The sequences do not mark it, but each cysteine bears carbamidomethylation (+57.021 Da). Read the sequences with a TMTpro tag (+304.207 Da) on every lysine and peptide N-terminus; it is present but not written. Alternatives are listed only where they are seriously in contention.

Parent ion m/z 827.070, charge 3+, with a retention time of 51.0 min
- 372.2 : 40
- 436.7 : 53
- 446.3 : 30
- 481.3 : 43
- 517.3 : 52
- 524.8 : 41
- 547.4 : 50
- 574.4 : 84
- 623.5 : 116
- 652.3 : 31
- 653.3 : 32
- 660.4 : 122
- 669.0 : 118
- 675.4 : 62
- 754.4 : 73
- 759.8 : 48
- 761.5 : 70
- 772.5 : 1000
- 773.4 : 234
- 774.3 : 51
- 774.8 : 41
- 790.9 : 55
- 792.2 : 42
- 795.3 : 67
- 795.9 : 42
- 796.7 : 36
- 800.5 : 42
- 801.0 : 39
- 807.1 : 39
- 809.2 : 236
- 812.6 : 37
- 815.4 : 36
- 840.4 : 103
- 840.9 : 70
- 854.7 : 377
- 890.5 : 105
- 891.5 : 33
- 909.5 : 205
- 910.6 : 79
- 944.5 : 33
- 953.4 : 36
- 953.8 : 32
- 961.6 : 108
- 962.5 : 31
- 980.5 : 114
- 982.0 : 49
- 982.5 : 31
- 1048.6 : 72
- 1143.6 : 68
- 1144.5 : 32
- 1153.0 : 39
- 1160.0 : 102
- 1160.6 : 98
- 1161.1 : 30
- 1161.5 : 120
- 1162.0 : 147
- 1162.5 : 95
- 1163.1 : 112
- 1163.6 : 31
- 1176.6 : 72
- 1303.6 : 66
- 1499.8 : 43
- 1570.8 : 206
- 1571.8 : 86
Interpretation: NQLTEASQCYAHPTGPGSTR [secure]
Elemental formula: C97[13C]7H164N30[15N]2O36S
Monoisotopic mass: 2478.1882 Da
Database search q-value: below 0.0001
Source protein: Choice-of-anchor A family protein (KY5_0764, A0A291Q2F1)
Position in protein: 194-213
Species: Streptomyces formicae
Neutral mass: 2478.188 Da
Matched peaks: 517.3 y5, 547.4 b2, 574.4 y6, 652.3 y12^2, 660.4 b3, 669.0 b9^2, 675.4 y7, 754.4 y8-H2O, 759.8 y14^2, 761.5 b4, 772.5 y8, 773.4 y8 iso1, 854.7 b12^2, 890.5 b5, 909.5 y9, 961.6 b6, 980.5 y10, 982.0 b15^2, 1048.6 b7, 1143.6 y11, 1144.5 y11 iso1, 1153.0 b19^2, 1176.6 b8, 1303.6 y12, 1499.8 b10, 1570.8 b11, 1571.8 b11 iso1

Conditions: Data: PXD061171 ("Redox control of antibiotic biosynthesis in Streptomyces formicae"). Species: Streptomyces formicae. Recorded for this sample: material: whole-cell biomass; medium: SFM agar; time: 5 days growth. Enzyme used for proteolysis: trypsin. Precursors were fragmented using CID; instrument: Orbitrap Eclipse. Fragment m/z values are accurate only to about 0.5.